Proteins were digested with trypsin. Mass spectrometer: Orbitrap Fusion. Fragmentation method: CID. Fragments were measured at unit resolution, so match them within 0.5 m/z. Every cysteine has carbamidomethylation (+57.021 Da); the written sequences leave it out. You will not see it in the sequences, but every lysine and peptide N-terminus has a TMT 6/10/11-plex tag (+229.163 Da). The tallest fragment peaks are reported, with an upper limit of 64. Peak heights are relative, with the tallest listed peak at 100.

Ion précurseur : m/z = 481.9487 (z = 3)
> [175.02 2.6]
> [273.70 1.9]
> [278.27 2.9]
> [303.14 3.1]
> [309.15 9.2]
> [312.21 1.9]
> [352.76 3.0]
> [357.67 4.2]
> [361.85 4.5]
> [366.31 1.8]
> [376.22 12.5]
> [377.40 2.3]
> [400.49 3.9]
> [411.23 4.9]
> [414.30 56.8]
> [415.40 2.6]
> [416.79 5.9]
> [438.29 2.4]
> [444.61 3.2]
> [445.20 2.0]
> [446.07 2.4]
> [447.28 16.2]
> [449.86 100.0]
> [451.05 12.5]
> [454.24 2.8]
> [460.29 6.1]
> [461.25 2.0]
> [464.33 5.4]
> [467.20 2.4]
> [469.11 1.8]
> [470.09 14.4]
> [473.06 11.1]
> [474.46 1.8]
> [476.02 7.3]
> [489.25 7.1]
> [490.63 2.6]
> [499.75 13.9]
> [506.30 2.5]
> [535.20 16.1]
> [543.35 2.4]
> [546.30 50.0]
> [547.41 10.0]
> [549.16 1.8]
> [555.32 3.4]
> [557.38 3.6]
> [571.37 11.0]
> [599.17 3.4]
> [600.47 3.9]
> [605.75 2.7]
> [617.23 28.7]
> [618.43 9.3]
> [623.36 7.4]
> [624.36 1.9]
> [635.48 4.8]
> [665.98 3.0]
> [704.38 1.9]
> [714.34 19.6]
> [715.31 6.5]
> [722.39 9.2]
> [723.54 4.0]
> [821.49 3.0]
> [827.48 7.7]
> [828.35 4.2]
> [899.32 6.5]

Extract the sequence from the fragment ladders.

Precursor: m/z 481.9487; charge: 3+; neutral mass: 1442.824 Da.

From the C-terminus, the y series, with water plus one proton (19.018) as its origin:
y1 175.02: +156.00 = R
y2 303.14: +128.12 = Q
y3 489.25: +186.11 = W
y4 546.30: +57.05 = G
y5 617.23: +70.93 = A
From the last y ion to the intact peptide (MH+): 826.60 = a gap of unknown composition

b ladder (N-terminus first), start = proton (1.007):
b ion 543.35: +542.34 = a gap of unknown composition
b ion 600.47: +57.12 = G
b ion 714.34: +113.87 = a mass that would fit N, or G + G
b ion 827.48: +113.14 = L/I

Partial sequence: [542.34]G[113.87]LAGWQR. L stands for leucine or isoleucine, which have the same mass.

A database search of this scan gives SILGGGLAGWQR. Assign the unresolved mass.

542.34: [TMT6plex]-SIL, 542.363 by calculation
113.87: GG, 114.043 by calculation
Calculated mass 1442.820 Da; observed 1442.824 Da.

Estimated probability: 99%
Peaks accounted for:
175.02: y1 +R
303.14: y2 +Q
489.25: y3 +W
546.30: y4 +G
617.23: y5 +A
309.15: y5^2
543.35: b3 +SIL
600.47: b4 +G
714.34: b6 +GG
827.48: b7 +L
414.30: b7^2
449.86: b8^2 +A
571.37: b10^2 +GW
635.48: b11^2 +Q
547.41: y4 M+1
715.31: b6 M+1
828.35: b7 M+1